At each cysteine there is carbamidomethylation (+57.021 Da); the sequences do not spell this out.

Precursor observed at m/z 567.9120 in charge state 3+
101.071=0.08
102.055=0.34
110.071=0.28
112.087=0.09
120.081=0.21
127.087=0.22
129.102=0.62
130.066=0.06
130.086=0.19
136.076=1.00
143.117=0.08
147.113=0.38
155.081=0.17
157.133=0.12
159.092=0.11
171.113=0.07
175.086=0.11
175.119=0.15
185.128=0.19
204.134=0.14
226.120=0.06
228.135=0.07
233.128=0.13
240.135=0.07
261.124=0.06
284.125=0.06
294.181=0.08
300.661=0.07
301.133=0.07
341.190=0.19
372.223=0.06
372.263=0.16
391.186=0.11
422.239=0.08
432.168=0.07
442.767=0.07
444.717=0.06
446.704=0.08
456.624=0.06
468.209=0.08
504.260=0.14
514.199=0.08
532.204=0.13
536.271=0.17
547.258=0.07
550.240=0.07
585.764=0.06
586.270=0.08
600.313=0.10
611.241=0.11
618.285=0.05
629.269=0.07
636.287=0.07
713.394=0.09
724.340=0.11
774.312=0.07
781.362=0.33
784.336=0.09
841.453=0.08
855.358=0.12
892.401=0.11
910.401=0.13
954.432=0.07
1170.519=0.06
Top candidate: GPEM[Oxidation]TPYEGGYYHGK - 0.99
Molecular formula: C76H104N18O25S
Error: +0.1 ppm
Bonds covered: 11 of 14
Protein: Ubiquitin-conjugating enzyme E2 J2 (UBE2J2, Q8N2K1)
Neutral mass: 1700.714 Da
Order taken from the database: G1-P2, P6-Y7, G10-Y11
Labelled peaks: 147.113 = y1 | 204.134 = y2 | 341.190 = y3 | 504.260 = y4 | 724.340 = y6 | 781.362 = y7 | 391.186 = y7 2+ | 910.401 = y8 | 1170.519 = y10 | 585.764 = y10 2+ | 636.287 = y11 2+ | 155.081 = b2 | 284.125 = b3 | 532.204 = b5 | 129.102 = y1-H2O | 130.086 = y1-NH3 | 892.401 = y8-H2O | 446.704 = y8-H2O 2+ | 468.209 = b5-CH4SO | 514.199 = b5-H2O | 611.241 = b6-H2O | 127.087 = a2 | 233.128 = int(PY-CO) | 261.124 = int(PY) | 102.055 = immonium E | 110.071 = immonium H | 136.076 = immonium Y | 586.270 = y10 2+ isotope

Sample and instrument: The sample was obtained from Homo sapiens. Sample conditions: strain: primary erythroid progenitor (CFU-E) cells; material: whole cell lysate; clinical group: healthy donor; treatment: unstimulated, growth factor deprived; method: label-free LC-MS/MS, Q Exactive. Peptides were produced with trypsin as the protease. Fragmentation was done with HCD.